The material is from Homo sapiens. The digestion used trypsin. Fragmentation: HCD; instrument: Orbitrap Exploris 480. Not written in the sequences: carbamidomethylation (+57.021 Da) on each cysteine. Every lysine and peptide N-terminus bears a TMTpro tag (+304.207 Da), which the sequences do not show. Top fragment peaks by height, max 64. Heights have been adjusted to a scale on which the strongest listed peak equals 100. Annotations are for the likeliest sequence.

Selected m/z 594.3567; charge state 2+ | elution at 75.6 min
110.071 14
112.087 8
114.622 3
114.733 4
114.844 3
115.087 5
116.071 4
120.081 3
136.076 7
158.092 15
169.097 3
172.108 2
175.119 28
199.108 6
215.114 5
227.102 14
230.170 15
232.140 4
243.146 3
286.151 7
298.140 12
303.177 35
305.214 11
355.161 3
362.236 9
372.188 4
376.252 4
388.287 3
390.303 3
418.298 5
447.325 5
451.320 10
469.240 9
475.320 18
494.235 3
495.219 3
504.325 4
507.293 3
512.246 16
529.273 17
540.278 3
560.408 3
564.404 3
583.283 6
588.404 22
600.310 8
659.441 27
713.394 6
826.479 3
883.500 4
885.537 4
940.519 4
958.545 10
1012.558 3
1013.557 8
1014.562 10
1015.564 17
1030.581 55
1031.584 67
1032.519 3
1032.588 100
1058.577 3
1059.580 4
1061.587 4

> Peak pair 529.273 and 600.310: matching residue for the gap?
Subtraction gives 71.037, which matches the residue mass of alanine (A) (71.037).

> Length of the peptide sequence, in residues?
Number of residues: 9.

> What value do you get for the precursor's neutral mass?
It comes to 1186.699 Da, via (m/z − 1.00728) × 2.

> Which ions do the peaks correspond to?
175.119 → y1 +R
232.140 → y2 +G
303.177 → y3 +A
529.273 → y5 +PE
600.310 → y6 +A
713.394 → y7 +L
826.479 → y8 +L
362.236 → b1 +G
475.320 → b2 +L
588.404 → b3 +L
659.441 → b4 +A
885.537 → b6 +PE
158.092 → y1-17
215.114 → y2-17
286.151 → y3-17
512.246 → y5-17
583.283 → y6-17
447.325 → a2
560.408 → a3
298.140 → APE internal
355.161 → PEAG internal
112.087 → immonium R-17
305.214 → intact tag

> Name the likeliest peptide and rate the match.
GLLAPEAGR, 99%

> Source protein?
Protein bicaudal D homolog 2 (BICD2, Q8TD16), residues 589 to 597.